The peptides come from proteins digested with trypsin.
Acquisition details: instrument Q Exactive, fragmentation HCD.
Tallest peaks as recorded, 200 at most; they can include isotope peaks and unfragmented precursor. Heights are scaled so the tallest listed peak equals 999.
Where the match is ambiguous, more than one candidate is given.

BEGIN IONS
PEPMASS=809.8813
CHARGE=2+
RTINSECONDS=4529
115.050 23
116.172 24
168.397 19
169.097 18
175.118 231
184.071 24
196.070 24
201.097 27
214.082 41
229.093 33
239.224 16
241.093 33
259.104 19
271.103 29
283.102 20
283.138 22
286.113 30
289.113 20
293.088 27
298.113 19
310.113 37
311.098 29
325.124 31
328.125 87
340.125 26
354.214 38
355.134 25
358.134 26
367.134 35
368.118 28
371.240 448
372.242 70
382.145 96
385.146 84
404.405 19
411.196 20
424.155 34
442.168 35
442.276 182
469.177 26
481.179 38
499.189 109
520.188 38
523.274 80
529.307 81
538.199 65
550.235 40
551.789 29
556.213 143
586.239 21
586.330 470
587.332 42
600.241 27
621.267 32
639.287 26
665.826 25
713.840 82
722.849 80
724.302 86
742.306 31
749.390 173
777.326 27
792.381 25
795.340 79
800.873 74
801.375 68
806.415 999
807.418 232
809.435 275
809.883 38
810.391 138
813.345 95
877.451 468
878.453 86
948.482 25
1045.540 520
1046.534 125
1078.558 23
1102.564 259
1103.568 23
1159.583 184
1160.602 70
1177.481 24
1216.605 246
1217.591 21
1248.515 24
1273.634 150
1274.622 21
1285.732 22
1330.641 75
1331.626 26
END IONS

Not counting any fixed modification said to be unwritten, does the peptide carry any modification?
No, nothing to report.

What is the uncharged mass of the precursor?
From (m/z − 1.00728) × 2 we get 1617.748 Da.

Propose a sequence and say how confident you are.
SSGGGGGGGPAAGYGSAPVR (firm)

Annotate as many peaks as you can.
y(1) +R = 175.118, y(3) +PV = 371.240, y(4) +A = 442.276, y(5) +S = 529.307, y(6) +G = 586.330, y(7) +Y = 749.390, y(8) +G = 806.415, y(9) +A = 877.451, y(10) +A = 948.482, y(11) +P = 1045.540, y(11) 2+ = 523.274, y(12) +G = 1102.564, y(12) 2+ = 551.789, y(13) +G = 1159.583, y(14) +G = 1216.605, y(15) +G = 1273.634, y(16) +G = 1330.641, y(16) 2+ = 665.826, y(18) 2+ +GG = 722.849, b(4) = 289.113, b(11) = 742.306, b(12) +A = 813.345, b(16) = 1177.481, b(17) +A = 1248.515, y(3)-NH3 = 354.214, y(18)-H2O 2+ = 713.840, b(3)-H2O = 214.082, b(4)-H2O = 271.103, b(5)-H2O = 328.125, b(6)-H2O = 385.146, b(7)-H2O = 442.168, b(8)-H2O = 499.189, b(9)-H2O = 556.213, b(11)-H2O = 724.302, b(12)-H2O = 795.340, precursor-H2O 2+ = 800.873, precursor 2+ = 809.883, int(GG) = 115.050, int(PA) = 169.097, int(GGGG) = 229.093, int(SGGG) = 259.104, int(GGPA) = 283.138, y(3) isotope = 372.242, y(6) isotope = 587.332, precursor-H2O 2+ isotope = 801.375, y(8) isotope = 807.418, y(9) isotope = 878.453, y(11) isotope = 1046.534, y(12) isotope = 1103.568

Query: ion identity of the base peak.
The signal at m/z 806.415 is annotated y(8): the last 8 residues (GYGSAPVR), charge 1+.

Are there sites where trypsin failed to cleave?
Zero.